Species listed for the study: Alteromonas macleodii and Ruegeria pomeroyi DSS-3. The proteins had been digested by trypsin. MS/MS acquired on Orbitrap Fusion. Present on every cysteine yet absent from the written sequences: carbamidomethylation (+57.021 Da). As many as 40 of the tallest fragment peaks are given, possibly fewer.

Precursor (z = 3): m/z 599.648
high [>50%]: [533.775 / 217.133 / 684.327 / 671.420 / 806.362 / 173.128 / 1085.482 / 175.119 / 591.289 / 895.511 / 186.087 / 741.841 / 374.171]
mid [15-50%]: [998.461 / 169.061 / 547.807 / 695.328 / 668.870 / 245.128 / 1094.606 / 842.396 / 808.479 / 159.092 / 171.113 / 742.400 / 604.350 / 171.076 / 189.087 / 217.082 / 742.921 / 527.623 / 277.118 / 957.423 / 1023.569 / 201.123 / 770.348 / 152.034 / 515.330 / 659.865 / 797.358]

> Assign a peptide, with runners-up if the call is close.
TDPFEIAQSHGVQVIR
Probability: 99%
Runners-up: none found

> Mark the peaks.
y1 (175.119); y4 (515.330); y6 (671.420); y7 (808.479); y8 (895.511); y9 (1023.569); y10 (1094.606); y10^2+ (547.807); y11^2+ (604.350); y12^2+ (668.870); y13^2+ (742.400); y14^3+ (527.623); b2 (217.082); y12-H2O^2+ (659.865); a2 (189.087); internal-PFE (374.171)
Further peaks fit a co-eluting peptide: IGADFFNCVR (2+), giving b2 (171.113); y5 (695.328); y6 (842.396); y7 (957.423); y9 (1085.482)